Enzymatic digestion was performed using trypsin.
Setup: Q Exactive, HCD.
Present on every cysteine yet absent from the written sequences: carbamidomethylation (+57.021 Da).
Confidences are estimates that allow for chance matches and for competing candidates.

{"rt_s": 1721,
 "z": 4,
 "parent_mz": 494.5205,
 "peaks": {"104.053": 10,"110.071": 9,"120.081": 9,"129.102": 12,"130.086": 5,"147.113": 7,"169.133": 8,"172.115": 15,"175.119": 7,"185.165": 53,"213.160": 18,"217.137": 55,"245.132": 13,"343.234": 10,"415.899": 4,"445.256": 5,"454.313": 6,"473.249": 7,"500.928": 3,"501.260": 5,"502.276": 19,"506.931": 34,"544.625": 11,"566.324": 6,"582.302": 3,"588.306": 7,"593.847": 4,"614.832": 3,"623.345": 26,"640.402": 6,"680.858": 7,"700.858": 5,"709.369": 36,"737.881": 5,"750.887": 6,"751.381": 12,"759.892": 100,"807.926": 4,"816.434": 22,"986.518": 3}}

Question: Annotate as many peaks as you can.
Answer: 175.119 = y1, 502.276 = y9 2+, 566.324 = y10 2+, 623.345 = y11 2+, 415.899 = y11 3+, 680.858 = y12 2+, 709.369 = y13 2+, 473.249 = y13 3+, 759.892 = y14 2+, 506.931 = y14 3+, 816.434 = y15 2+, 544.625 = y15 3+, 588.306 = y16 3+, 213.160 = b2, 986.518 = y9-NH3, 614.832 = y11-NH3 2+, 700.858 = y13-NH3 2+, 750.887 = y14-H2O 2+, 751.381 = y14-NH3 2+, 807.926 = y15-NH3 2+, 185.165 = a2, 217.137 = internal IM-CO, 245.132 = internal IM, 501.260 = internal AICR, 104.053 = Imm-M

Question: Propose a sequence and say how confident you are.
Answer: VIMITGDNKGTAVAICRR
Match confidence: 99%

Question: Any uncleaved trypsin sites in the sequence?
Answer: 2, located after K9 and R17.

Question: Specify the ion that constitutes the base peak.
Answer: m/z 759.892, ion y14 2+, the last 14 residues (TGDNKGTAVAICRR), charge 2+.

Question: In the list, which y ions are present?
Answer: y1, y9, y10, y11, y12, y13, y14, y15 and y16.

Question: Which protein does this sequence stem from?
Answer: Sarcoplasmic/endoplasmic reticulum calcium ATPase 2 (ATP2A2, P16615), residues 620 to 637.